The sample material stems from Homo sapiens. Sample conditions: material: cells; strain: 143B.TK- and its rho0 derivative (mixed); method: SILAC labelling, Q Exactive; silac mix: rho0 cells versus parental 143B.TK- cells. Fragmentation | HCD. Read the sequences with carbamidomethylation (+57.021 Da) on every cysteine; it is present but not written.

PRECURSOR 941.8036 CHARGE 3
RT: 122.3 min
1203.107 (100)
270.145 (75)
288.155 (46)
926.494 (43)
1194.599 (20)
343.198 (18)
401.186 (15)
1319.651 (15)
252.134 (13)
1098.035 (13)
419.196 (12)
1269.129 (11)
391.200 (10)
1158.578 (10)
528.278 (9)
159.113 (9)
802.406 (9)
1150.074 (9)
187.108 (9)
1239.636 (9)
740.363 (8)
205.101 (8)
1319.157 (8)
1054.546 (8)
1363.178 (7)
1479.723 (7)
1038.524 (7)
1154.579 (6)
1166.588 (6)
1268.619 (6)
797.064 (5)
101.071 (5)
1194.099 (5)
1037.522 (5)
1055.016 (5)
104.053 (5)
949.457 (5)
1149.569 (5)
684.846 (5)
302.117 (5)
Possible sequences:
1. VSTMPLSTSSHSLQQGQQPTSLHTTVA: fairly high
PTMs: none
Theoretical neutral mass: 2822.3869 Da
Precursor mass error: +0.7 ppm
Backbone bonds with an ion: 9 of 26
From protein: CCR4-NOT transcription complex subunit 4 (CNOT4, O95628)
Location: 549-575
Taxon: Homo sapiens
Residues the ladder does not order: V1-S2, S7-Q15, G16-Q17, P19-L22, H23-A27
Fragment matches:
m/z 101.071: immonium Q
m/z 104.053: immonium M
m/z 159.113: a2
m/z 187.108: b2
m/z 270.145: b3-H2O
m/z 288.155: b3
m/z 391.200: a4
m/z 401.186: b4-H2O
m/z 419.196: b4
m/z 528.278: y5
m/z 926.494: y9
m/z 949.457: b18++
m/z 1037.522: y10-NH3
m/z 1038.524: y10-NH3 iso1
m/z 1054.546: y10
m/z 1098.035: y21++
m/z 1154.579: y22++
m/z 1194.099: y23-H2O++
m/z 1194.599: y23-NH3++
m/z 1203.107: y23++
m/z 1239.636: y12
m/z 1268.619: y24++
m/z 1269.129: y24++ iso1
m/z 1319.157: y25++
m/z 1319.651: y25++ iso1